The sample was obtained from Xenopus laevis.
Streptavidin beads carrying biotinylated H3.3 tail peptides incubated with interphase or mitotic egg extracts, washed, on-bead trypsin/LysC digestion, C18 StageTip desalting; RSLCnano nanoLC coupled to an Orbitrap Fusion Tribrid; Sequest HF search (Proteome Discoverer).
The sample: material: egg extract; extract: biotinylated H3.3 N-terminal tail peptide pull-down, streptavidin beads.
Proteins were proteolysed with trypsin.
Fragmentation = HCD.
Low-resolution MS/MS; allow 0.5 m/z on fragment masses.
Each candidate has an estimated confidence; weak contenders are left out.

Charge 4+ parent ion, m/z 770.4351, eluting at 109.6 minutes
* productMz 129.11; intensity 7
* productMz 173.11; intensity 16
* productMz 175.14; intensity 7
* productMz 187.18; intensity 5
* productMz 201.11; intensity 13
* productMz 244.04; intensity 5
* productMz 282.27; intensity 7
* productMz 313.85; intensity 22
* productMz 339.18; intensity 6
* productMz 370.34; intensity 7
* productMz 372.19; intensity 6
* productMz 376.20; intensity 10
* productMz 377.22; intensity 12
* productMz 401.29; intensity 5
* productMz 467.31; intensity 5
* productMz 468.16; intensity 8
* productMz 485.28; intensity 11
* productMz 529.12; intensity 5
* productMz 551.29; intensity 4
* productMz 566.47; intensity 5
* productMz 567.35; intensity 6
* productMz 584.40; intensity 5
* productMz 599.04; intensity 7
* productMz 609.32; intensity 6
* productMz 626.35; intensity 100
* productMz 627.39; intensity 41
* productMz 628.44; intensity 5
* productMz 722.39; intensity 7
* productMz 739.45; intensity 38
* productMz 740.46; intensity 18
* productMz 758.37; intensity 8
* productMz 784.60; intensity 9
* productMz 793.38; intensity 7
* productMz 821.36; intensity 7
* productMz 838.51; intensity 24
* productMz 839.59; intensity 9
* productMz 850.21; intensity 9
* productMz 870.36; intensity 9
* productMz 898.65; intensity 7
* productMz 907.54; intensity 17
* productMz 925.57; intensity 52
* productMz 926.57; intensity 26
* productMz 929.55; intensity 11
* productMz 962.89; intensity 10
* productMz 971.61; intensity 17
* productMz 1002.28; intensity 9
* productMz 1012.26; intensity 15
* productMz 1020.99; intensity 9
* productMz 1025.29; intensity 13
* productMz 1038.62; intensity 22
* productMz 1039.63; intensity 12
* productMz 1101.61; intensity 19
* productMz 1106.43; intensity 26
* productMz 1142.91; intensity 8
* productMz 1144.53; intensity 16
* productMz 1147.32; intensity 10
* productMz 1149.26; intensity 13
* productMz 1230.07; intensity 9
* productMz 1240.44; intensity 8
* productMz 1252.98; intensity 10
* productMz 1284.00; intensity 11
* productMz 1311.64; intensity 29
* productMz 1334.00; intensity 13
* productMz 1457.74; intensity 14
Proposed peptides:
#1 TVGNIVTGTDKQTQAAIDAGVLSVLPQLLR: 0.99
PTMs: none | Theoretical neutral mass: 3077.7085 Da | Mass error: +0.9 ppm | Backbone bonds with an ion: 15 of 29 | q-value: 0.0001 | Precursor neutral mass: 3077.711 Da
Fragment annotation: a2 173.11; y1 175.14; b2 201.11; y5 2+ 313.85; y6 2+ 370.34; b4 372.19; y3 401.29; b5-H2O 467.31; b5-NH3 468.16; b5 485.28; b6-NH3 567.35; b6 584.40; y5-NH3 609.32; y5 626.35; y5 13C 627.39; y6 739.45; y6 13C 740.46; b15 2+ 758.37; b16-H2O 2+ 784.60; b16 2+ 793.38; y7 838.51; y7 13C 839.59; b17 2+ 850.21; b18-H2O 2+ 898.65; b18 2+ or y8-H2O 907.54; y8 925.57; y8 13C 926.57; b20 2+ 971.61; b21 2+ 1020.99; y9 1038.62; y9 13C 1039.63